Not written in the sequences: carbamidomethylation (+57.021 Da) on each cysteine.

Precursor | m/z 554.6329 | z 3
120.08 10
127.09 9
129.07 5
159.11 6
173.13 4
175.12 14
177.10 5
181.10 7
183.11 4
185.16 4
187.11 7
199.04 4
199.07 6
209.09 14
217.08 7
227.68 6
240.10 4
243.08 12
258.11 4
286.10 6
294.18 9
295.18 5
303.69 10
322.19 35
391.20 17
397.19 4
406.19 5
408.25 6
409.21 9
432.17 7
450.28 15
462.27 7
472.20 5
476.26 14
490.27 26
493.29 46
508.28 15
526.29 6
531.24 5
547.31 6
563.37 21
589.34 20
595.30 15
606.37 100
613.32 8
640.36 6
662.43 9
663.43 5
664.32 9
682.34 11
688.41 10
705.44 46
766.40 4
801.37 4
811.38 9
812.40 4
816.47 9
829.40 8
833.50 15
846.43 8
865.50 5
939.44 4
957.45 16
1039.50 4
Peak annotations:
175.12 y1
322.19 y2
493.29 y3
606.37 y4
303.69 y4 2+
705.44 y5
833.50 y6
526.29 b5
613.32 b6
829.40 b8
957.45 b9
476.26 y3-NH3
589.34 y4-NH3
295.18 y4-NH3 2+
688.41 y5-NH3
816.47 y6-NH3
209.09 b2-H2O
409.21 b4-H2O
508.28 b5-H2O
595.30 b6-H2O
682.34 b7-H2O
811.38 b8-H2O
939.44 b9-H2O
1039.50 b10-NH3
159.11 int(SV-CO)
187.11 int(SV)
199.07 int(SE-H2O)
217.08 int(SE)
240.10 int(EQ-H2O)
258.11 int(EQ)
432.17 int(SSEQ)
120.08 F immonium
ID: EPISVSSEQVLK(carb)FR [90%]
PTMs: carbamylation on K12
Theoretical neutral mass: 1660.8784 Da
Error: -0.9 ppm
Share of listed intensity explained: 67%
Cleavages seen: 8 of 13
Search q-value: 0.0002
Source protein: Carbonic anhydrase 2 (CA2, P00918)
Protein positions: 213-226
Species: Homo sapiens
Measured neutral mass: 1660.877 Da

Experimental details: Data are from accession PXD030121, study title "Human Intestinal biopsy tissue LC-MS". Source organism: Homo sapiens. Sample details: material: colon biopsy tissue; clinical group: severe ulcerative colitis; treatment: none (no infliximab history). Cleaved with trypsin. Instrument and fragmentation method: Orbitrap Exploris 480, HCD.